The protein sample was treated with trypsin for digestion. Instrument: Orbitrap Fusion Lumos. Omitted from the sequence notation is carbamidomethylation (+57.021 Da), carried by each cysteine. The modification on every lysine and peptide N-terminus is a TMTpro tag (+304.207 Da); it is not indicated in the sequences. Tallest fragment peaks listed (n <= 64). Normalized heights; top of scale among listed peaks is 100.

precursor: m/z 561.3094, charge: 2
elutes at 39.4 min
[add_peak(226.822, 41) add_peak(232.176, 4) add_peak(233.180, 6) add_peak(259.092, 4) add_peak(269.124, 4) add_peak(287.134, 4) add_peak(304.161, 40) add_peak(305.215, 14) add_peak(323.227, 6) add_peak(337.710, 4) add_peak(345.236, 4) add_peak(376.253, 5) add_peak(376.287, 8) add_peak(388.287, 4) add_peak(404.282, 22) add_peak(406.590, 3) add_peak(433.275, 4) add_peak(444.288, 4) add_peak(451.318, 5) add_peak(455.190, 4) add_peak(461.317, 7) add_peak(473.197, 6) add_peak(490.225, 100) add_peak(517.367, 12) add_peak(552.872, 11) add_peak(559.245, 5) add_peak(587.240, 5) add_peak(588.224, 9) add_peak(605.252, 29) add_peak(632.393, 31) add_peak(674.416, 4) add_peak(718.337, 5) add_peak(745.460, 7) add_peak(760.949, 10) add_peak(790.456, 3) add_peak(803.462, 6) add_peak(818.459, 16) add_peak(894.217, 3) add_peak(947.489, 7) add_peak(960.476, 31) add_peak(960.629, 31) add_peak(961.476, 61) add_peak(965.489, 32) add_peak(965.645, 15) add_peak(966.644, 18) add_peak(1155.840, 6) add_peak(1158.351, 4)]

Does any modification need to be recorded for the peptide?
Yes, record deamidation on N3.

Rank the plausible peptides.
#1 VIN[Deamidated]GEER: 0.99

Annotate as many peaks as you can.
490.225 [y4] | 304.161 [y2] | 632.393 [b3] | 605.252 [y5] | 404.282 [b1] | 818.459 [b5] | 305.215 [tag ion] | 517.367 [b2] | 588.224 [y5-17] | 376.287 [a1] | 473.197 [y4-17] | 587.240 [y5-18] | 718.337 [y6] | 287.134 [y2-17] | 259.092 [int(EE)]

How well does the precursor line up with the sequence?
Taking 561.3097 as the calculated m/z, the error equals -0.6 ppm.

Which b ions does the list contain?
b1, b2, b3 and b5.